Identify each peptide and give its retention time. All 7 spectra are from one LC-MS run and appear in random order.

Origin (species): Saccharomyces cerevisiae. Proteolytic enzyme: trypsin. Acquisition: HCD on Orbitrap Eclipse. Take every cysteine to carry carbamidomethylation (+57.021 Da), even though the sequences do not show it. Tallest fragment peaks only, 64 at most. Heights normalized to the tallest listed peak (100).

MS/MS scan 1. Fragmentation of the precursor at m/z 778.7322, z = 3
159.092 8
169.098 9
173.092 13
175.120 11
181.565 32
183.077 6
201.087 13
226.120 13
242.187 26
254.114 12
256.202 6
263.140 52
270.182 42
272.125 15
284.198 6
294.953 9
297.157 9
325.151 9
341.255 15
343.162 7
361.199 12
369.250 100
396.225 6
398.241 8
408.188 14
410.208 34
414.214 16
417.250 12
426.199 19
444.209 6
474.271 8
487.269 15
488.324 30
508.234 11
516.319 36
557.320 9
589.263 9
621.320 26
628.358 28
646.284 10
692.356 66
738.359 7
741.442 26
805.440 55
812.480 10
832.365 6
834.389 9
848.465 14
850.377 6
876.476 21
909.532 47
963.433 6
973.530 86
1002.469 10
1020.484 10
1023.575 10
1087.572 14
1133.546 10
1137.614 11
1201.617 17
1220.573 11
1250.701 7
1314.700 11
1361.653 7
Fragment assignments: 175.120 [y(1) +R], 361.199 [y(2) +W], 508.234 [y(3) +M(ox)], 621.320 [y(4) +L], 692.356 [y(5) +A], 805.440 [y(6) +I], 876.476 [y(7) +A], 973.530 [y(8) +P], 487.269 [y(8)^2+], 1087.572 [y(9) +N], 1201.617 [y(10) +N], 1314.700 [y(11) +L], 201.087 [b(2) +EA], 272.125 [b(3) +A], 343.162 [b(4) +A], 444.209 [b(5) +T], 850.377 [b(8) +YGW], 1020.484 [b(9) +K(ac)], 1361.653 [b(12) +LNN], 557.320 [y(4)-CH4SO], 628.358 [y(5)-CH4SO], 741.442 [y(6)-CH4SO], 812.480 [y(7)-CH4SO], 909.532 [y(8)-CH4SO], 1023.575 [y(9)-CH4SO], 1137.614 [y(10)-CH4SO], 1250.701 [y(11)-CH4SO], 183.077 [b(2)-H2O], 254.114 [b(3)-H2O], 325.151 [b(4)-H2O], 426.199 [b(5)-H2O], 589.263 [b(6)-H2O], 646.284 [b(7)-H2O], 832.365 [b(8)-H2O], 1002.469 [b(9)-H2O], 173.092 [a(2)], 169.098 [int(PA)], 256.202 [int(K(ac)L-CO)], 284.198 [int(K(ac)L)], 369.250 [int(AIAL)], 396.225 [int(NPAI)], 398.241 [int(K(ac)LN)], 414.214 [int(GWK(ac))], 159.092 [imm. W]
Call: EAAATYGWK(ac)LNNPAIALM(ox)WR
P(correct): 99%
Alternatives: none in contention
RT (min): 85.2

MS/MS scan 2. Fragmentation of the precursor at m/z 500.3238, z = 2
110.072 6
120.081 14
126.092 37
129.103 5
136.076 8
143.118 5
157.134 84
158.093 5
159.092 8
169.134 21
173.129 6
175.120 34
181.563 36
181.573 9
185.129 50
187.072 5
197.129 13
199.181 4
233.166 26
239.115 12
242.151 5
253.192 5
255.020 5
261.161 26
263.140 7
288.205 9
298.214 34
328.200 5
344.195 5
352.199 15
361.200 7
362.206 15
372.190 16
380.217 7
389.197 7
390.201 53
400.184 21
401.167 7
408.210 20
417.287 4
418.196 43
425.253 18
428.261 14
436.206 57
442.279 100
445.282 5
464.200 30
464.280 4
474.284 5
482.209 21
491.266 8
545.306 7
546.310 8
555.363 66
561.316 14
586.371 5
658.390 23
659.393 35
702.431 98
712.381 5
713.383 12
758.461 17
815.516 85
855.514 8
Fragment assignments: 175.120 [y(1) +R], 442.279 [y(3) +PK(ac)], 555.363 [y(4) +I], 702.431 [y(5) +F], 815.516 [y(6) +L], 185.129 [b(2) +AI], 298.214 [b(3) +L], 445.282 [b(4) +F], 158.093 [y(1)-NH3], 328.200 [y(2)-NH3], 425.253 [y(3)-NH3], 157.134 [a(2)], 417.287 [a(4)], 233.166 [int(LF-CO)], 261.161 [int(LF)], 120.081 [imm. F], 126.092 [imm. K(ac)-NH3], 143.118 [imm. K(ac)]
Call: AILFIPK(ac)R
P(correct): 99%
Alternatives: none in contention
RT (min): 64.2

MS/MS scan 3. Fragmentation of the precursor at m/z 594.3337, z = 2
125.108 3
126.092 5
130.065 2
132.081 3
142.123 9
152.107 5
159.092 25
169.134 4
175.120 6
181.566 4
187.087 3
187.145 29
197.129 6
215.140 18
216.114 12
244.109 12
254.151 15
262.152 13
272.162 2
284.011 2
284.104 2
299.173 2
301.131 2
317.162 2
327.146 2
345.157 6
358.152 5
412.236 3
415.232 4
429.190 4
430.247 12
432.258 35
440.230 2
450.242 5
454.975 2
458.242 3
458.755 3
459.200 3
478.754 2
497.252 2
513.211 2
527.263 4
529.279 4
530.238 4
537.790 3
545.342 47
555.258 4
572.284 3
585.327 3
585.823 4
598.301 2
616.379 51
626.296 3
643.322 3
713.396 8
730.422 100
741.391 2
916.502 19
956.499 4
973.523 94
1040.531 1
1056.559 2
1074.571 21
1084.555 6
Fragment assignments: 175.120 [y(1) +R], 262.152 [y(2) +S], 432.258 [y(3) +K(ac)], 545.342 [y(4) +I], 616.379 [y(5) +A], 730.422 [y(6) +N], 916.502 [y(7) +W], 458.755 [y(7)^2+], 973.523 [y(8) +G], 1074.571 [y(9) +T], 537.790 [y(9)^2+], 215.140 [b(2) +LT], 272.162 [b(3) +G], 458.242 [b(4) +W], 572.284 [b(5) +N], 643.322 [b(6) +A], 415.232 [y(3)-NH3], 713.396 [y(6)-NH3], 450.242 [y(7)-NH3^2+], 956.499 [y(8)-NH3], 478.754 [y(8)-NH3^2+], 1056.559 [y(9)-H2O], 529.279 [y(9)-NH3^2+], 197.129 [b(2)-H2O], 254.151 [b(3)-H2O], 440.230 [b(4)-H2O], 555.258 [b(5)-NH3], 626.296 [b(6)-NH3], 187.145 [a(2)], 430.247 [a(4)], 585.327 [precursor-H2O^2+], 585.823 [precursor-NH3^2+], 216.114 [int(GW-CO)], 244.109 [int(GW)], 299.173 [int(NAI)], 301.131 [int(WN)], 327.146 [int(TGW-H2O)], 345.157 [int(TGW)], 358.152 [int(GWN)], 429.190 [int(GWNA)], 459.200 [int(TGWN)], 126.092 [imm. K(ac)-NH3], 159.092 [imm. W]
Call: LTGWNAIK(ac)SR
P(correct): 99%
Alternatives: none in contention
RT (min): 47.6

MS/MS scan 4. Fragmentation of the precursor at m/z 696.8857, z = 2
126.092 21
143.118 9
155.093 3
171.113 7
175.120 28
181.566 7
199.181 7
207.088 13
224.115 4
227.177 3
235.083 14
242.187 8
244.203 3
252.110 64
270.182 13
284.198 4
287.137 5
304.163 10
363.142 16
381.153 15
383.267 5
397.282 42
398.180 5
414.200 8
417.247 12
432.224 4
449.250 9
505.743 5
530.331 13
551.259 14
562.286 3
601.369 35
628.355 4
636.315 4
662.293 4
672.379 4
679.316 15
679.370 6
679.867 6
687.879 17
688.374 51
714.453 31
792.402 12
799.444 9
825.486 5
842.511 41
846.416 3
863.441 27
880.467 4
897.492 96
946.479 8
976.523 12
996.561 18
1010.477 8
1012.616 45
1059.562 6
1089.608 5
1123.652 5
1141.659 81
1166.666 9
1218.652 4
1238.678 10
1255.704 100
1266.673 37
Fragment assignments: 175.120 [y(1) +R], 304.163 [y(2) +E], 417.247 [y(3) +I], 530.331 [y(4) +L], 601.369 [y(5) +A], 714.453 [y(6) +I], 842.511 [y(7) +Q], 1012.616 [y(8) +K(ac)], 1141.659 [y(9) +E], 1255.704 [y(10) +N], 628.355 [y(10)^2+], 252.110 [b(2) +HN], 381.153 [b(3) +E], 551.259 [b(4) +K(ac)], 679.316 [b(5) +Q], 792.402 [b(6) +I], 863.441 [b(7) +A], 432.224 [b(7)^2+], 976.523 [b(8) +L], 1089.608 [b(9) +I], 1218.652 [b(10) +E], 287.137 [y(2)-NH3], 825.486 [y(7)-NH3], 1123.652 [y(9)-H2O], 1238.678 [y(10)-NH3], 235.083 [b(2)-NH3], 363.142 [b(3)-H2O], 662.293 [b(5)-NH3], 846.416 [b(7)-NH3], 224.115 [a(2)], 687.879 [precursor-H2O^2+], 688.374 [precursor-NH3^2+], 199.181 [int(LI-CO)], 227.177 [int(LI)], 414.200 [int(NEK(ac))], 126.092 [imm. K(ac)-NH3], 143.118 [imm. K(ac)]
Call: HNEK(ac)QIALIER
P(correct): 99%
Alternatives: none in contention
RT (min): 38.8

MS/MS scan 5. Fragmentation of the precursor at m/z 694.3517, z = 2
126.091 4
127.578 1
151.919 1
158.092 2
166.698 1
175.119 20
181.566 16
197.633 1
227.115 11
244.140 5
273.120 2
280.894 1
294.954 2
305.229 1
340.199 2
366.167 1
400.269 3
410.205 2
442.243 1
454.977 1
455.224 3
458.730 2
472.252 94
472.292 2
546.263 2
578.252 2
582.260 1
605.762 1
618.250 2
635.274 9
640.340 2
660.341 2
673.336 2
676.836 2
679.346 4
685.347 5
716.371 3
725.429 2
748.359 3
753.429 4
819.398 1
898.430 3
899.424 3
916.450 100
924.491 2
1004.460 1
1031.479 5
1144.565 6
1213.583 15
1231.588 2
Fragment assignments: 175.119 [y(1) +R], 578.252 [y(6)], 635.274 [y(7) +G], 748.359 [y(8) +L], 819.398 [y(9) +A], 410.205 [y(9)^2+], 916.450 [y(10) +P], 458.730 [y(10)^2+], 1031.479 [y(11) +D], 1144.565 [y(12) +L], 244.140 [b(2) +SR], 472.252 [b(4) +LD], 640.340 [b(6) +PA], 753.429 [b(7) +L], 924.491 [b(10) +GGG], 1213.583 [b(13) +SSD], 158.092 [y(1)-NH3], 273.120 [y(2)-NH3], 618.250 [y(7)-NH3], 366.167 [y(8)-NH3^2+], 898.430 [y(10)-H2O], 899.424 [y(10)-NH3], 227.115 [b(2)-NH3], 340.199 [b(3)-NH3], 455.224 [b(4)-NH3], 725.429 [a(7)], 685.347 [precursor-H2O^2+]
Call: SRLDPALGGGSSDR
P(correct): 99%
Alternatives: none in contention
RT (min): 21.3

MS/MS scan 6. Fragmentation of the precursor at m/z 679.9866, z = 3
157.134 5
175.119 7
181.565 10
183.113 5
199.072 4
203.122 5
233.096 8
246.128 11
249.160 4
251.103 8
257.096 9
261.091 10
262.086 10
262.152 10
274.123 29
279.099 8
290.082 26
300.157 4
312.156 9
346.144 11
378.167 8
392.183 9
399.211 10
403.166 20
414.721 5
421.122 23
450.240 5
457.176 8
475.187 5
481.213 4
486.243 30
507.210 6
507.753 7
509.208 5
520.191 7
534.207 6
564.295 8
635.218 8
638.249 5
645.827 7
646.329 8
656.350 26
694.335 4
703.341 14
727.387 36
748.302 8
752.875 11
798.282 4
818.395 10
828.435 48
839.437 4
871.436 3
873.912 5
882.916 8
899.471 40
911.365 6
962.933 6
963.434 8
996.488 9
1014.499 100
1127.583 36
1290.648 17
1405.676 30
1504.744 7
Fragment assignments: 175.119 [y(1) +R], 262.152 [y(2) +S], 399.211 [y(3) +H], 486.243 [y(4) +S], 656.350 [y(5) +K(ac)], 727.387 [y(6) +A], 828.435 [y(7) +T], 414.721 [y(7)^2+], 899.471 [y(8) +A], 450.240 [y(8)^2+], 1014.499 [y(9) +D], 507.753 [y(9)^2+], 1127.583 [y(10) +I], 564.295 [y(10)^2+], 1290.648 [y(11) +Y], 645.827 [y(11)^2+], 1405.676 [y(12) +D], 703.341 [y(12)^2+], 1504.744 [y(13) +V], 752.875 [y(13)^2+], 818.395 [y(14)^2+ +M], 882.916 [y(15)^2+ +E], 962.933 [y(16)^2+ +C], 274.123 [b(2) +IC], 403.166 [b(3) +E], 534.207 [b(4) +M], 748.302 [b(6) +VD], 911.365 [b(7) +Y], 996.488 [y(9)-H2O], 694.335 [y(12)-H2O^2+], 873.912 [y(15)-H2O^2+], 246.128 [a(2)], 233.096 [int(EM-CO)], 251.103 [int(DY-CO)], 261.091 [int(EM)], 262.086 [int(CE-CO)], 279.099 [int(DY)], 290.082 [int(CE)], 300.157 [int(IDA)], 346.144 [int(MVD)], 378.167 [int(VDY)], 392.183 [int(DYI)], 421.122 [int(CEM)], 475.187 [int(EMVD)], 507.210 [int(DYID)], 509.208 [int(MVDY)], 520.191 [int(CEMV)], 646.329 [y(11)^2+ M+1], 963.434 [y(16)^2+ M+1]
Call: ICEMVDYIDATAK(ac)SHSR
P(correct): 99%
Alternatives: none in contention
RT (min): 57.2

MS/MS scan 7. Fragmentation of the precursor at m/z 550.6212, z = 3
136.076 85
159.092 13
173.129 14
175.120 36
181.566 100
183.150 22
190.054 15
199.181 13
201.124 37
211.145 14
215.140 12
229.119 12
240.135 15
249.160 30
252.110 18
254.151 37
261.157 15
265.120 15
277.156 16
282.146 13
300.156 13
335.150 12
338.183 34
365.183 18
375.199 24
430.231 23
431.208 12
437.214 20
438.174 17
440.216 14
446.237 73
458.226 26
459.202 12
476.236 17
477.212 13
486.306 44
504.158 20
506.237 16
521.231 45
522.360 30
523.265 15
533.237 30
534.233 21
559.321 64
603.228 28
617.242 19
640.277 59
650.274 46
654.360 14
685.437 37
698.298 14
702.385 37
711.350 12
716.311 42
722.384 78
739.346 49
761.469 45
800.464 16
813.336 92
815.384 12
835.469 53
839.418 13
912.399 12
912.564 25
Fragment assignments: 261.157 [y(2) +NK], 375.199 [y(3) +N], 446.237 [y(4) +A], 559.321 [y(5) +I], 722.384 [y(6) +Y], 835.469 [y(7) +L], 201.124 [b(2) +VT], 603.228 [b(6)], 716.311 [b(7) +I], 815.384 [b(8) +V], 240.135 [b(3)-H2O], 698.298 [b(7)-H2O], 173.129 [a(2)], 136.076 [imm. Y]
Call: VTGDDDIVLYIANNK
P(correct): 99%
Alternatives: none in contention
RT (min): 66.1